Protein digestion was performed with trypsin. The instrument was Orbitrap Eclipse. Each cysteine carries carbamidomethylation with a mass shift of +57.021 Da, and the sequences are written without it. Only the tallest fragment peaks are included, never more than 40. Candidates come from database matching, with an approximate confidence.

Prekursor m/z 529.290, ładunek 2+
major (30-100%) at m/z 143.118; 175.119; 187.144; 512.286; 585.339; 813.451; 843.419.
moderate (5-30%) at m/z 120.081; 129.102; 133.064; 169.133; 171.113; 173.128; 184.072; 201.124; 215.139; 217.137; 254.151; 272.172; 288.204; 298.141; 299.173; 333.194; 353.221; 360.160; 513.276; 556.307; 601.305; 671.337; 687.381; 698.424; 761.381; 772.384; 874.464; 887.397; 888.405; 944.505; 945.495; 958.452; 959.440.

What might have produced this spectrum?
  IMDLPAEIR (very high)

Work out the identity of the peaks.
585.339 is y_5, 813.451 is y_7, 175.119 is y_1, 360.160 is b_3, 217.137 is a_2, 698.424 is y_6, 288.204 is y_2, 298.141 is int. PAE
Probable second peptide in the scan: TIAVTGSIATDHLMR, 3+, precursor 529.28. Ions: 215.139 is b_2, 556.307 is y_4, 671.337 is y_5, 772.384 is y_6, 843.419 is y_7